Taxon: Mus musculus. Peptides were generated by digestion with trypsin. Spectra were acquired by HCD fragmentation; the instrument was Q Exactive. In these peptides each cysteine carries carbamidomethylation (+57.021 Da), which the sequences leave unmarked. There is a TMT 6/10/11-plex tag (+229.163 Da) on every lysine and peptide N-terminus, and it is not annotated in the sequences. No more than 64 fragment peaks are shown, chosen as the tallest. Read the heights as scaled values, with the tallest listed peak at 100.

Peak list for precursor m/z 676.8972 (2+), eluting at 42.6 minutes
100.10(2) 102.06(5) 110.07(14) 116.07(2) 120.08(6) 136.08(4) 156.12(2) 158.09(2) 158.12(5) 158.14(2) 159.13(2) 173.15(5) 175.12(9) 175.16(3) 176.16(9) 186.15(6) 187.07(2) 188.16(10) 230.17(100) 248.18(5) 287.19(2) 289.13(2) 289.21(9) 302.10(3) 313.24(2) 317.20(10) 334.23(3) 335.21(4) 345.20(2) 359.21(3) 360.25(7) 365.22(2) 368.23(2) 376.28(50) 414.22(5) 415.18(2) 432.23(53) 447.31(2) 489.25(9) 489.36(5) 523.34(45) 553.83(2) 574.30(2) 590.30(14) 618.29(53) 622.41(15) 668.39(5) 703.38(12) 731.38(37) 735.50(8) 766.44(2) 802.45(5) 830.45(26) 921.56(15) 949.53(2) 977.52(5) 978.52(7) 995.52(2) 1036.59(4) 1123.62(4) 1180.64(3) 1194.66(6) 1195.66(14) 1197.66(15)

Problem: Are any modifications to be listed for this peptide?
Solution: No modification to report.

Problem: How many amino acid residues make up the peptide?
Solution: 8 residues long.

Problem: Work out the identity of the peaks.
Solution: 102.06 (imm. E) | 120.08 (imm. F) | 187.07 (int. GE) | 230.17 (whole tag) | 289.21 (a1) | 302.10 (int. DGE) | 317.20 (b1) | 376.28 (y1) | 414.22 (b2-H2O) | 415.18 (int. DGEL) | 432.23 (b2) | 489.25 (b3) | 523.34 (y2) | 590.30 (a4) | 618.29 (b4) | 622.41 (y3) | 703.38 (a5) | 731.38 (b5) | 735.50 (y4) | 802.45 (a6) | 830.45 (b6) | 921.56 (y6) | 949.53 (a7) | 977.52 (b7) | 1036.59 (y7)

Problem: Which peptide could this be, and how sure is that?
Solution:
- SDGELVFK (99%)

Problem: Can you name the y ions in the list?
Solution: y1, y2, y3, y4, y6 and y7.

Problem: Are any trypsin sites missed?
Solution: The peptide contains none.